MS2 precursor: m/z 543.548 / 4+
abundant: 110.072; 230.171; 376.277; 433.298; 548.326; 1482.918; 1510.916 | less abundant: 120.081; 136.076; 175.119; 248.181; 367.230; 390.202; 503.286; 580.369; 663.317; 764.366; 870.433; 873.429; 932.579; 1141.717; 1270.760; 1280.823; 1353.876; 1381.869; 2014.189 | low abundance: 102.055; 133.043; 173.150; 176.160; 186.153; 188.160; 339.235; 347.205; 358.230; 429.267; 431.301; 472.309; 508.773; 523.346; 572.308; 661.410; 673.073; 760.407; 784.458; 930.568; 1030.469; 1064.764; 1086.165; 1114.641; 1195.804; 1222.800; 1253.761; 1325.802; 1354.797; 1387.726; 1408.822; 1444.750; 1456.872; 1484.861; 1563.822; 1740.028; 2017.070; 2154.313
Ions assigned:
intact tag: 230.171
imm H: 110.072
y1: 376.277
y7: 1270.760
imm F: 120.081
y6: 1141.717
b1: 390.202
b3: 663.317
y3: 580.369
b4: 764.366
b2: 503.286
y5: 784.458
imm C(cam): 133.043
b8: 1444.750
y2: 523.346
imm E: 102.055
b7: 1387.726
b6: 1030.469
Best match: [TMT6plex]-C[Carbamidomethyl]LC[Carbamidomethyl]THEK[TMT6plex]GFGFK[TMT6plex], 99%
Matched intensity: 43% | Bond coverage: 11 of 11 | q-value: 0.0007 | Source protein: Peptidyl-prolyl cis-trans isomerase E (PPIE, Q9UNP9) | Position in protein: 174-185 | Protein's organism: Homo sapiens | Precursor neutral mass: 2170.163 Da

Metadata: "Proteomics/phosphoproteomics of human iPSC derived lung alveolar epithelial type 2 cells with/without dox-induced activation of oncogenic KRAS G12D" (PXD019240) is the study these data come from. The biological material was derived from Homo sapiens. Conditions of this sample: strain: iPSC line with NKX2-1 GFP and SFTPC tdTomato reporters; material: iPSC-derived alveolar epithelial type 2 cells; genotype: doxycycline-inducible KRAS G12D in AAVS1; extract: whole proteome; tmt mix: doxycycline vs vehicle. Proteins were digested with trypsin. Run on Q Exactive HF-X. Note that fragments of known charge are reported as if singly charged.